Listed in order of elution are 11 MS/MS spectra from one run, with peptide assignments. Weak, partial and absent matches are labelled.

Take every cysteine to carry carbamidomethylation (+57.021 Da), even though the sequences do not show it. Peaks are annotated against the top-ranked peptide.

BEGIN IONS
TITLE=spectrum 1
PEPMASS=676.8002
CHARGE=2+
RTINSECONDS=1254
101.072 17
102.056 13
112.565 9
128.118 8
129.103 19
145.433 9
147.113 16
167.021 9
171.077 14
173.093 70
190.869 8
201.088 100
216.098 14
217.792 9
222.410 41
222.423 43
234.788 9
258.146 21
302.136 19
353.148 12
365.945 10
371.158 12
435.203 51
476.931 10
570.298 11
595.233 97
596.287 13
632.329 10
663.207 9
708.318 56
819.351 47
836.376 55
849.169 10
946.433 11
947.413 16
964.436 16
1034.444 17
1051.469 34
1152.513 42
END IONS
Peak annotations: y1 +K 147.113 | y3 +CQ 435.203 | y4 +C 595.233 | y5 +L 708.318 | y6 +Q 836.376 | y7 +Q 964.436 | y8 +S 1051.469 | y9 +T 1152.513 | b2 +AE 201.088 | b3 +T 302.136 | y1-H2O 129.103 | y2-NH3 258.146 | y6-NH3 819.351 | y7-NH3 947.413 | y8-NH3 1034.444 | b4-H2O 371.158 | a2 173.093 | int SQ 216.098 | imm Q 101.072 | imm E 102.056
ID: AETSQQLCCQK - confident
Share of listed intensity explained: 74% | Measured neutral mass: 1351.586 Da | Order taken from the database: A1-E2, C9-Q10

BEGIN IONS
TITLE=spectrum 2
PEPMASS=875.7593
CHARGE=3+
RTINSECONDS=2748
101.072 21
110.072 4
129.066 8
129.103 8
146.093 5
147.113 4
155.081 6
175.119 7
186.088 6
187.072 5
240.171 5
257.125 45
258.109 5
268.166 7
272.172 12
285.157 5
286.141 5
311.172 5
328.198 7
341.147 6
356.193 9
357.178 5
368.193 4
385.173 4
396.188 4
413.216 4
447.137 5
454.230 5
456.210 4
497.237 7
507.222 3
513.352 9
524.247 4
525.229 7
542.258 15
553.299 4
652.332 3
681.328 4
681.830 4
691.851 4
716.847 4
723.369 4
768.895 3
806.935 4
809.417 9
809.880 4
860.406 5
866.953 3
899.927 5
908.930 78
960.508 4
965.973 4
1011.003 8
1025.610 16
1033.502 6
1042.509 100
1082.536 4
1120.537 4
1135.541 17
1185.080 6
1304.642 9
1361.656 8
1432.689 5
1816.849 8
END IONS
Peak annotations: y1 +R 175.119 | y2 +P 272.172 | y4 +KL 513.352 | y9 960.508 | y10 +C 1120.537 | y13 +GPS 1361.656 | y13^2 681.328 | y14 +A 1432.689 | y14^2 716.847 | y16^2 +GE 809.880 | y17^2 +T 860.406 | y18 +P 1816.849 | y18^2 908.930 | y21^2 +PGI 1042.509 | y23^2 +GE 1135.541 | y24^2 +V 1185.080 | b2 +AG 129.066 | b3 +Q 257.125 | b4 +V 356.193 | b5 +G 413.216 | b6 +E 542.258 | b9 +PGI 809.417 | y18-H2O^2 899.927 | y21-H2O^2 1033.502 | b5-NH3 396.188 | b6-H2O 524.247 | b6-NH3 525.229 | a2 101.072 | a4 328.198 | int PG 155.081 | int GQ 186.088 | int GE 187.072 | int GEA 258.109 | int PGI 268.166 | int GQV 285.157 | int VGE 286.141 | int GEPG 341.147 | int PTGE 385.173 | int PTGEA 456.210 | y13^2 iso1 681.830
ID: AGQVGEPGIPTGEAGPSCSSASDKLPR - confident
Share of listed intensity explained: 79% | Measured neutral mass: 2624.256 Da | Order taken from the database: A1-G2, P7-I9, G12-E13, G15-S17, S19-D23, K24-L25

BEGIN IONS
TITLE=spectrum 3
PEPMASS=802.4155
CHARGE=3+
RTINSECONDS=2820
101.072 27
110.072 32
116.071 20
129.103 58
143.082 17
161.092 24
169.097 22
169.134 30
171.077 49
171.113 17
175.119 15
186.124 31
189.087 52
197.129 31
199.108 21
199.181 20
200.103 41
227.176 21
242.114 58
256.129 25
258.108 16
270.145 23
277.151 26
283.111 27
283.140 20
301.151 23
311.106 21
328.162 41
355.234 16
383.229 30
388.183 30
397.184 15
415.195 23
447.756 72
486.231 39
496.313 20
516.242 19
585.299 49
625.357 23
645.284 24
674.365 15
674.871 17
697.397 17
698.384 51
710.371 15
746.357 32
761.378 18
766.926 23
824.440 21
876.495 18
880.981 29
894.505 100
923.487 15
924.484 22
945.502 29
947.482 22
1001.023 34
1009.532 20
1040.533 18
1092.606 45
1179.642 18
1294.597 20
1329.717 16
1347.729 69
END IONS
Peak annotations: y3 +HTA 328.162 | y4 +S 415.195 | y5 +A 486.231 | y6 +V 585.299 | y7 +I 698.384 | y9 +PV 894.505 | y9^2 447.756 | y11 +PT 1092.606 | y12 +S 1179.642 | y14 +PA 1347.729 | y14^2 674.365 | y16^2 +GK 766.926 | y17^2 +D 824.440 | y18^2 +L 880.981 | y19^2 +E 945.502 | y20^2 +Q 1009.532 | b2 +ST 189.087 | b4 +AQ 388.183 | b5 +Q 516.242 | b6 +E 645.284 | y4-H2O 397.184 | y9-H2O 876.495 | y14-H2O 1329.717 | y20-NH3^2 1001.023 | b2-H2O 171.077 | b3-H2O 242.114 | a2 161.092 | int PA 169.097 | int PV-CO 169.134 | int VA 171.113 | int GK 186.124 | int PV 197.129 | int PT 199.108 | int AQ 200.103 | int PAS 256.129 | int QE 258.108 | int TAQ-H2O 283.140 | int TAQ 301.151 | imm Q 101.072 | imm H 110.072 | y14^2 iso1 674.871
ID: STAQQELDGKPASPTPVIVASHTA - confident
Share of listed intensity explained: 72% | Measured neutral mass: 2404.225 Da | Order taken from the database: S1-T2, A3-Q4, G9-K10, P11-A12, P14-T15, P16-V17, H22-A24

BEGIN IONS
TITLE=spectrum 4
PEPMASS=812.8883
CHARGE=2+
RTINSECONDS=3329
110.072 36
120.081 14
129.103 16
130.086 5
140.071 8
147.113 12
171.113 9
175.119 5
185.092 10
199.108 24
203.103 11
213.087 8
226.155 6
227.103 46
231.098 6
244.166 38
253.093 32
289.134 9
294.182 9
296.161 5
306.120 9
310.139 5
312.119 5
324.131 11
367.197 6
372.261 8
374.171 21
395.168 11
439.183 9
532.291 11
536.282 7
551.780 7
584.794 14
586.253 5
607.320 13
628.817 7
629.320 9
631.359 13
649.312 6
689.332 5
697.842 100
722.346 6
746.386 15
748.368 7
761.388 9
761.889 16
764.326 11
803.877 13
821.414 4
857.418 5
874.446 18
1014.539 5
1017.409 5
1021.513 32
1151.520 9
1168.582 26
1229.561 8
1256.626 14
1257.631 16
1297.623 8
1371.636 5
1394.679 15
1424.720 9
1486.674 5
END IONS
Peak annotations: y1 +K 147.113 | y2 +P 244.166 | y3 +K 372.261 | y4 +C 532.291 | y5 +V 631.359 | y6 +D 746.386 | y7 +Q 874.446 | y8 +F 1021.513 | y9 +F 1168.582 | y9^2 584.794 | y10 +E 1297.623 | y10^2 649.312 | y11 +P 1394.679 | y11^2 697.842 | y12^2 +T 748.368 | b2 +Q[Deamidated]T 231.098 | y1-H2O 129.103 | y1-NH3 130.086 | y2-H2O 226.155 | y7-NH3 857.418 | y11-NH3^2 689.332 | b2-H2O 213.087 | b3-H2O 310.139 | b4-H2O 439.183 | b5-H2O 586.253 | a2 203.103 | precursor-H2O^2 803.877 | int TP-CO 171.113 | int TP 199.108 | int PE 227.103 | int CK 289.134 | int PEF 374.171 | int PEFFQD 764.326 | imm F 120.081
ID: Q[Deamidated]TPEFFQDVCKPK - confident
Share of listed intensity explained: 65% | Measured neutral mass: 1623.762 Da | Order taken from the database: none
Apparently also in the isolation window: HDAATCFVDAGNAFK/2 at m/z 812.36, with b2 253.093 | y2 294.182 | b3 324.131 | b4 395.168 | y5 536.282 | y6 607.320 | y7 722.346 | y8 821.414 | b9 1017.409 | y11 1229.561 | y13 1371.636

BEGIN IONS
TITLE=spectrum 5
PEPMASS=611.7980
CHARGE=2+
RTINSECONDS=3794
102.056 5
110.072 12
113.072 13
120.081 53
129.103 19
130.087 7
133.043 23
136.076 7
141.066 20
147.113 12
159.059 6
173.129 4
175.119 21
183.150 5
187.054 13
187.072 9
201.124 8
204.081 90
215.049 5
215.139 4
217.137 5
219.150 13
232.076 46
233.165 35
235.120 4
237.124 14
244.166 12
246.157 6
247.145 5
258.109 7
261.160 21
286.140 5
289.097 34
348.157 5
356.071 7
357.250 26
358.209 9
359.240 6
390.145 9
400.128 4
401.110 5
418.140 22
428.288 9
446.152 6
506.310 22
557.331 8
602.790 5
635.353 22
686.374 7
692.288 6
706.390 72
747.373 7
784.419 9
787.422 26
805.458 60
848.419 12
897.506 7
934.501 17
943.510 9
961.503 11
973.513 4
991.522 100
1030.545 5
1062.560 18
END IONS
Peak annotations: y1 +R 175.119 | y2 +A 246.157 | y3 +L 359.240 | y4 +F 506.310 | y5 +E 635.353 | y6 +A 706.390 | y7 +V 805.458 | y8 +E 934.501 | y9 +G 991.522 | y10 +A 1062.560 | b2 +CA 232.076 | b3 +G 289.097 | b4 +E 418.140 | y9-H2O 973.513 | b4-H2O 400.128 | a1 133.043 | a2 204.081 | a4 390.145 | precursor-H2O^2 602.790 | int GE 187.072 | int FL-CO 233.165 | int AGE 258.109 | int FL 261.160 | int GEV 286.140 | int AEF 348.157 | imm E 102.056 | imm F 120.081
ID: CAGEVAEFLAR - confident
Share of listed intensity explained: 67% | Measured neutral mass: 1221.581 Da | Order taken from the database: none

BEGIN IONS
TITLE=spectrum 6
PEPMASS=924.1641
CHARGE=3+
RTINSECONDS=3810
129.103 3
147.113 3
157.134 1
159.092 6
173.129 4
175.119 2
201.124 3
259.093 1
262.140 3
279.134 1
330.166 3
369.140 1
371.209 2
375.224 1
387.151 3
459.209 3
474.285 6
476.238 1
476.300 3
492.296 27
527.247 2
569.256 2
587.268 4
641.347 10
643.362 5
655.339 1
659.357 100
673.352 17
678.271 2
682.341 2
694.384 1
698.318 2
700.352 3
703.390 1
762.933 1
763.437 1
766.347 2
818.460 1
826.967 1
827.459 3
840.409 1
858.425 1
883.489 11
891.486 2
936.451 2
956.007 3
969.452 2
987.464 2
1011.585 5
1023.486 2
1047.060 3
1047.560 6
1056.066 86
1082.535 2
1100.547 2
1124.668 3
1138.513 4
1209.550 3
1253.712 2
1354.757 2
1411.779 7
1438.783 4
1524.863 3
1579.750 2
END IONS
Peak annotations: y1 +K 147.113 | y2 +D 262.140 | y3 +I 375.224 | y6 +PSN 673.352 | y8 +PI 883.489 | y9 +K 1011.585 | y10 +I 1124.668 | y11 +E 1253.712 | y12 +T 1354.757 | y13 +G 1411.779 | y14 +L 1524.863 | y14^2 762.933 | y15^2 +Q 826.967 | y16^2 +E 891.486 | y17^2 +E 956.007 | y19^2 +SI 1056.066 | y1-H2O 129.103 | y6-H2O 655.339 | y19-H2O^2 1047.060 | y19-NH3^2 1047.560 | b5-NH3 643.362 | int SI-CO 173.129 | int SI 201.124 | int EE 259.093 | int SIE 330.166 | int EEQ-H2O 369.140 | int EEQ 387.151 | int SIEE 459.209 | int PSNID 527.247 | y14^2 iso1 763.437
ID: RFN[Deamidated]LKSIEEQLGTEIKPIPSNIDK - leaning; alternatively RFNLKSIEEQLGTEIKPIPSNIDK via the M+1 peak - doubtful
The 1 Da shift has two readings: isotope or deamidation.
Measured neutral mass: 2769.470 Da

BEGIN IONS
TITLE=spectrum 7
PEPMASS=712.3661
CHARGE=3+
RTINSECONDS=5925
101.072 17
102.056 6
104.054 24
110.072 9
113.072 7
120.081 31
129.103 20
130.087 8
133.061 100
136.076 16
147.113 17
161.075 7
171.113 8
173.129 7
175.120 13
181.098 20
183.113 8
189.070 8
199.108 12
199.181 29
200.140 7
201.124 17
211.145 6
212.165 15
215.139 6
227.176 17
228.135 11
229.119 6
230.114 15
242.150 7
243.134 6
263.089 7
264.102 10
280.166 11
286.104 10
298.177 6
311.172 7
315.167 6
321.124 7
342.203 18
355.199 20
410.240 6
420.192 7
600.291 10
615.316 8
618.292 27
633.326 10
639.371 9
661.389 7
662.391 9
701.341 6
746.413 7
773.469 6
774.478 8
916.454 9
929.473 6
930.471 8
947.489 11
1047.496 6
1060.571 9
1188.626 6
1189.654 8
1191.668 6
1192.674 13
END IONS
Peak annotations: y1 +N 133.061 | y2 +M 264.102 | y3 +G 321.124 | y4 +V 420.192 | y6 +PT 618.292 | b2 +LL 227.176 | b3 +D 342.203 | b6 +FGS 633.326 | b7 +L 746.413 | b9 +SN 947.489 | b10 +L 1060.571 | b11 +Q 1188.626 | b6-H2O 615.316 | b9-H2O 929.473 | a2 199.181 | int GM-CO 161.075 | int PT-CO 171.113 | int SL-CO 173.129 | int PT-H2O 181.098 | int SL-H2O 183.113 | int GM 189.070 | int PT 199.108 | int NL-CO 200.140 | int SL 201.124 | int NL 228.135 | int LD 229.119 | int TQ 230.114 | int LQ 242.150 | int PTV-H2O 280.166 | int PTV 298.177 | int LSN 315.167 | int PTVG 355.199 | imm Q 101.072 | imm M 104.054 | imm F 120.081 | b9-H2O iso1 930.471
ID: LLDFGSLSNLQVTQPTVGMN via the M+1 peak - fairly confident
Share of listed intensity explained: 67% | Measured neutral mass: 2134.076 Da (M+1 peak) | Order taken from the database: F4-S6, S8-N9, V12-Q14, P15-T16

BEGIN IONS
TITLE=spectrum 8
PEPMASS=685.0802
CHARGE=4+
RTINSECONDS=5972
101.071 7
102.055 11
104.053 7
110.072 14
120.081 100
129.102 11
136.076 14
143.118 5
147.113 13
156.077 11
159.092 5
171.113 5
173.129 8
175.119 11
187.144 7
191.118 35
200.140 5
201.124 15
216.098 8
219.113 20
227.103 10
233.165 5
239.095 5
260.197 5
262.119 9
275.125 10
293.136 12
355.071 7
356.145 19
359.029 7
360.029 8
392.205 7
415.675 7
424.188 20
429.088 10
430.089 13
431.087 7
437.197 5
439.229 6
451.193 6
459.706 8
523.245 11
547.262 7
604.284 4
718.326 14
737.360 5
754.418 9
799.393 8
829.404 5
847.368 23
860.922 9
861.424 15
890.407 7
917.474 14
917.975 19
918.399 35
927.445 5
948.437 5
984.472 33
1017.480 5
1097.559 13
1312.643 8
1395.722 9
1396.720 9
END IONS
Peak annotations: y1 +H 156.077 | y2 +H 293.136 | y3 +V 392.205 | y4 +M 523.245 | y6 +LY 799.393 | y7 +Q 927.445 | y8 +G 984.472 | y9 +I 1097.559 | y11 +SQ 1312.643 | y15^2 860.922 | b4 547.262 | b5 +G 604.284 | b6 +N 718.326 | b7 +E 847.368 | b7^2 424.188 | b8 +A 918.399 | b8^2 459.706 | b9 +V 1017.480 | y2-H2O 275.125 | b7-NH3^2 415.675 | b8-NH3^2 451.193 | a8 890.407 | int AV-CO 143.118 | int AV 171.113 | int SQ 216.098 | int GGF 262.119 | imm Q 101.071 | imm E 102.055 | imm M 104.053 | imm H 110.072 | imm F 120.081 | imm Y 136.076 | y15^2 iso1 861.424
ID: FRQDGNEAVGGFFSQIGQLYMVHH - confident
Share of listed intensity explained: 60% | Measured neutral mass: 2736.292 Da | Order taken from the database: F1-D4, G10-F13, S14-Q15, L19-Y20

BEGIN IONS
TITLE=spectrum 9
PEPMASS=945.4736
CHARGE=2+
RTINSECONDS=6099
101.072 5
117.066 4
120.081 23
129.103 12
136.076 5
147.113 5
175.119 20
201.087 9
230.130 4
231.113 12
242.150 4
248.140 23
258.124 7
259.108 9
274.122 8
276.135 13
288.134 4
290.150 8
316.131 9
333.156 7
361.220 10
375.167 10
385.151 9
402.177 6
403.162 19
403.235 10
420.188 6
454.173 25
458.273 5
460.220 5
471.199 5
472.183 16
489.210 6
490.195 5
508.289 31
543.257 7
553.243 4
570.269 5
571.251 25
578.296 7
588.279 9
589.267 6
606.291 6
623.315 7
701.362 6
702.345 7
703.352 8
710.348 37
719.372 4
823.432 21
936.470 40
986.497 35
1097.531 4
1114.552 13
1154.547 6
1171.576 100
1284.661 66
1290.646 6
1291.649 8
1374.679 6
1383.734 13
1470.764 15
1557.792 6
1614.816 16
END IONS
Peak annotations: y1 +R 175.119 | y3 +SV 361.220 | y4 +F 508.289 | y5 +D 623.315 | y6 +S 710.348 | y7 +I 823.432 | y8 +Y 986.497 | y9 +Q 1114.552 | y10 +G 1171.576 | y11 +L 1284.661 | y12 +V 1383.734 | y13 +S 1470.764 | y14 +S 1557.792 | y15 +G 1614.816 | b2 +QF 276.135 | b3 +G 333.156 | b4 +S 420.188 | b6 +SV 606.291 | b7 +L 719.372 | y9-NH3 1097.531 | y10-NH3 1154.547 | b2-H2O 258.124 | b2-NH3 259.108 | b3-NH3 316.131 | b4-H2O 402.177 | b4-NH3 403.162 | b5-H2O 489.210 | b5-NH3 490.195 | b6-H2O 588.279 | b6-NH3 589.267 | b7-H2O 701.362 | b7-NH3 702.345 | a1 101.072 | a2 248.140 | a6 578.296 | precursor-H2O^2 936.470 | imm F 120.081 | imm Y 136.076
ID: QFGSSVLGQYISDFSVR - confident
Share of listed intensity explained: 74% | Measured neutral mass: 1888.933 Da | Order taken from the database: Q1-F2, S15-V16

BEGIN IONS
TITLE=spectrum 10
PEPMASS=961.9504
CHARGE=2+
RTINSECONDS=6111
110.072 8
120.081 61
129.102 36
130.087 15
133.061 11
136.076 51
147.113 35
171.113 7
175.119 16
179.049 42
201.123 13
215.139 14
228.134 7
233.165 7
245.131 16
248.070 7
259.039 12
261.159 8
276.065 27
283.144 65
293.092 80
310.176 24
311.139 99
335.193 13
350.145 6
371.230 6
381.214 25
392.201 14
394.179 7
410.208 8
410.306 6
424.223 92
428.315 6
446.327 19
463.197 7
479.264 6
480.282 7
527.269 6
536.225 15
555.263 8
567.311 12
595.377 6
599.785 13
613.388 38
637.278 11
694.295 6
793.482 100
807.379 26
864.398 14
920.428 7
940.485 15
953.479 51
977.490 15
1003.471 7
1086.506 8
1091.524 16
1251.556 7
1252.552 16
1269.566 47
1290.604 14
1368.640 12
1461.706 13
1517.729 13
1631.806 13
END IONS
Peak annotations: y1 +C 179.049 | y2 +N 293.092 | y4 +GL 463.197 | y8 920.428 | y11 +PDH 1269.566 | y12 +V 1368.640 | b2 +YF 311.139 | b3 +L 424.223 | b4 +M 555.263 | b8 1003.471 | b10 +WT 1290.604 | b13 +GLG 1517.729 | y2-NH3 276.065 | y11-H2O 1251.556 | y11-NH3 1252.552 | a2 283.144 | a4 527.269 | int GL 171.113 | int LN 228.134 | int FL-CO 233.165 | int LM 245.131 | int FL 261.159 | int PDH 350.145 | int FLM 392.201 | int PDHW 536.225 | int PDHWTG 694.295 | imm H 110.072 | imm F 120.081 | imm Y 136.076
ID: YFLMVPDHWTGLGLNC - confident
Share of listed intensity explained: 54% | Measured neutral mass: 1921.886 Da | Order taken from the database: Y1-F2, P6-H8, W9-T10, G11-L12

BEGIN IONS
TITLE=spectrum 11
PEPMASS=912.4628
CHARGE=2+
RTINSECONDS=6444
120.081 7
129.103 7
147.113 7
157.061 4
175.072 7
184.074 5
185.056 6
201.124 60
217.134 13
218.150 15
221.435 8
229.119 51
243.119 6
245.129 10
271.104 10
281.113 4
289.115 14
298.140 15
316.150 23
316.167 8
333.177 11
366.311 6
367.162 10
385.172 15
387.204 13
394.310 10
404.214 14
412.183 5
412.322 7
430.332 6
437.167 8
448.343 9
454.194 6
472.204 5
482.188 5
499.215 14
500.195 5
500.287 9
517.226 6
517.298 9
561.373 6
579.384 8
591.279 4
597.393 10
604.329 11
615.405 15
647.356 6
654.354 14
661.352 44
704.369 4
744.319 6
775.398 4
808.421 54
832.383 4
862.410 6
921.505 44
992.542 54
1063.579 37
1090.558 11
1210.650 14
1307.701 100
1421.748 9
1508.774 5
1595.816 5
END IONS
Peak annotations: y1 +K 147.113 | y2 +A 218.150 | y3 +D 333.177 | y4 +A 404.214 | y5 +L 517.298 | y6 +S 604.329 | y7 +G 661.352 | y8 +F 808.421 | y9 +L 921.505 | y10 +A 992.542 | y11 +A 1063.579 | y12 +F 1210.650 | y13 +P 1307.701 | y13^2 654.354 | y14 +N 1421.748 | y15 +S 1508.774 | y16 +S 1595.816 | b2 +N[Deamidated]I 229.119 | b3 +S 316.150 | b5 +SN 517.226 | b8 +PFA 832.383 | y1-H2O 129.103 | b3-H2O 298.140 | b4-H2O 385.172 | b5-H2O 499.215 | b5-NH3 500.195 | b7-NH3 744.319 | a2 201.124 | int SS-H2O 157.061 | int SS 175.072 | int PF-CO 217.134 | int PF 245.129 | int SSN-H2O 271.104 | int SSN 289.115 | int PFA 316.167 | int PFAA 387.204 | int PFAAL 500.287 | int PFAALF 647.356 | imm F 120.081
ID: N[Deamidated]ISSNPFAALFGSLADAK - confident
Share of listed intensity explained: 81% | Measured neutral mass: 1822.911 Da | Order taken from the database: N1-I2

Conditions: The material is from Homo sapiens. Sample conditions: material: bladder tissue; method: LC-MS/MS, Q Exactive HF. Fragmented by HCD.